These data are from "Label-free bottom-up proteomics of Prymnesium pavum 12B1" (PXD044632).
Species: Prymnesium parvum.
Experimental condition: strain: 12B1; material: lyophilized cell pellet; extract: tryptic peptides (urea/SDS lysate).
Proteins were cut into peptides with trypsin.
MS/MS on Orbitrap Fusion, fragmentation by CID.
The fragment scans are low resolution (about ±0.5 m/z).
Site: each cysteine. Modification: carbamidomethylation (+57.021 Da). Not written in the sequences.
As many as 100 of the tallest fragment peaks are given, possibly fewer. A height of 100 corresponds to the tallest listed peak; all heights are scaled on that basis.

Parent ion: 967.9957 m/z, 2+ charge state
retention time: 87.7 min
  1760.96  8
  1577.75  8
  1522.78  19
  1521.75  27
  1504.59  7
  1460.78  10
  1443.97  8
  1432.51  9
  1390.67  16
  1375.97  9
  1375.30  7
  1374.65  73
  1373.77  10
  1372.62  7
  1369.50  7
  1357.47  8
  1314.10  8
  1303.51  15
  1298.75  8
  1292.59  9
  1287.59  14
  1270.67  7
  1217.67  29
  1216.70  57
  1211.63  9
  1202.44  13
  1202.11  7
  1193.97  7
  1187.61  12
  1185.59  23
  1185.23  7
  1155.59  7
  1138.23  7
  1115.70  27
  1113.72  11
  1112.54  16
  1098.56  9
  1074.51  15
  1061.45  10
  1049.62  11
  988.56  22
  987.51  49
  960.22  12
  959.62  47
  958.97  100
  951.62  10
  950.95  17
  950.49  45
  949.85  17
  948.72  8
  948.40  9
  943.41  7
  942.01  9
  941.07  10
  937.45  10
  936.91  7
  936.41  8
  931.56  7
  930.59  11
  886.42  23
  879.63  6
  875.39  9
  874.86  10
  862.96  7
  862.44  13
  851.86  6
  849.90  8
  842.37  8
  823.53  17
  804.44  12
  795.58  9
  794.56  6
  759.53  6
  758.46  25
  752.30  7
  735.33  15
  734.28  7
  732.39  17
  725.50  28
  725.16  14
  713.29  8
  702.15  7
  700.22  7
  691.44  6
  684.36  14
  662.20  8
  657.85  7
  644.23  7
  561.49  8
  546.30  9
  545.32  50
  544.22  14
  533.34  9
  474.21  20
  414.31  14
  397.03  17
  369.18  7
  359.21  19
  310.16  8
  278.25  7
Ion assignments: {"y(3)+": 359.21, "y(4)+": 474.21, "y(5)+": 545.32, "y(7)+": 758.46, "y(8)+": 886.42, "y(9)+": 987.51, "y(10)+": 1115.70, "y(11)+": 1216.70, "y(12)+": 1287.59, "y(13)+": 1374.65, "y(14)+": 1521.75, "b(4)+": 414.31, "b(9)+": 948.40, "b(10)+": 1049.62, "b(13)+": 1390.67, "b(17)+": 1760.96, "y(10)-NH3+": 1098.56, "y(12)-NH3+": 1270.67, "b(5)-NH3+": 544.22, "b(13)-H2O+": 1372.62, "a(5)+": 533.34, "a(7)+": 691.44, "precursor-H2O++": 958.97, "y(5)+ iso1": 546.30, "y(7)+ iso1": 759.53, "y(9)+ iso1": 988.56, "y(11)+ iso1": 1217.67, "y(14)+ iso1": 1522.78}
Suggested sequence: QTALFSATQTQNVADLAR
Match probability: 99%
Lower-ranked matches: none in contention
Modified residues: none
Calculated mass: 1933.9858 Da
Intensity explained: 46%
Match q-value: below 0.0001
Taxon: Prymnesium parvum
Residues the ladder does not order: Q1-L4, N12-V13, L16-A17